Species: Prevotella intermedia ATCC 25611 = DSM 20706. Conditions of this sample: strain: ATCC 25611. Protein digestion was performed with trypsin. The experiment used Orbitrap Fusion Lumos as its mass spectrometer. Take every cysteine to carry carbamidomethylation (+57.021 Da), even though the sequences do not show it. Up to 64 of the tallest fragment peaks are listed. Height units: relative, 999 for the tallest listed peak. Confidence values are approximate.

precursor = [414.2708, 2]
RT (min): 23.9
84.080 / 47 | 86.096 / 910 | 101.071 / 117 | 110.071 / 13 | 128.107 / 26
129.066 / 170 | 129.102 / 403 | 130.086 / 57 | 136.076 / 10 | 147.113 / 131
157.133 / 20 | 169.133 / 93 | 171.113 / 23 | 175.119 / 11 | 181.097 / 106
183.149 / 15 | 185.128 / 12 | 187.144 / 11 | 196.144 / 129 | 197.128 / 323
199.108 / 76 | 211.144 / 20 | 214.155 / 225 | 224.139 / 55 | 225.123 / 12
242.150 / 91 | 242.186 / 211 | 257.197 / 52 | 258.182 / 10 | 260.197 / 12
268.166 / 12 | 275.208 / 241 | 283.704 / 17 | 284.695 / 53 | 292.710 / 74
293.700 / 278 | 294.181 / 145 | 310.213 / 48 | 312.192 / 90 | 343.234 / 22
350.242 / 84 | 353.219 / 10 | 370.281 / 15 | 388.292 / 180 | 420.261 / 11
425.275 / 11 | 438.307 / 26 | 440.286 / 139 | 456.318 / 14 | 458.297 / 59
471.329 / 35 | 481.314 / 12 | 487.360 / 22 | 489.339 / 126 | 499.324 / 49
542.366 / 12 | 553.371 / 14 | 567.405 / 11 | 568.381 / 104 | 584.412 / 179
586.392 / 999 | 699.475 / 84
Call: GALPTLKK
Reliability: 0.99
Modifications: none; Chemical formula: C38H70N10O10; Calculated monoisotopic mass: 826.5276 Da; Mass error: -0.7 ppm; Explained intensity: 82%; Cleavages seen: 6 of 7; Source protein: Phosphoglycerate kinase (pgk, A0A2D3L615); Location: 37-44; Taxon: Prevotella intermedia
Labelled peaks:
* 586.392 = y5
* 86.096 = imm. L/I
* 129.102 = y1-H2O
* 293.700 = y5^2
* 275.208 = y2
* 214.155 = a3
* 242.186 = internal LK
* 388.292 = y3
* 129.066 = b2
* 294.181 = internal LPT-H2O
* 440.286 = internal PTLK
* 147.113 = y1
* 489.339 = y4
* 101.071 = a2
* 181.097 = internal PT-H2O
* 568.381 = y5-H2O
* 242.150 = b3
* 312.192 = internal LPT
* 350.242 = y6^2
* 699.475 = y6
* 199.108 = internal PT
* 130.086 = y1-NH3
* 224.139 = b3-H2O
* 284.695 = y5-H2O^2
* 257.197 = y2-H2O
* 84.080 = imm. K-NH3
* 471.329 = y4-H2O
* 171.113 = internal PT-CO
* 343.234 = internal TLK
* 211.144 = internal LP
* 157.133 = internal AL-CO
* 370.281 = y3-H2O
* 183.149 = internal LP-CO
* 185.128 = internal AL
* 425.275 = internal LPTL
* 258.182 = y2-NH3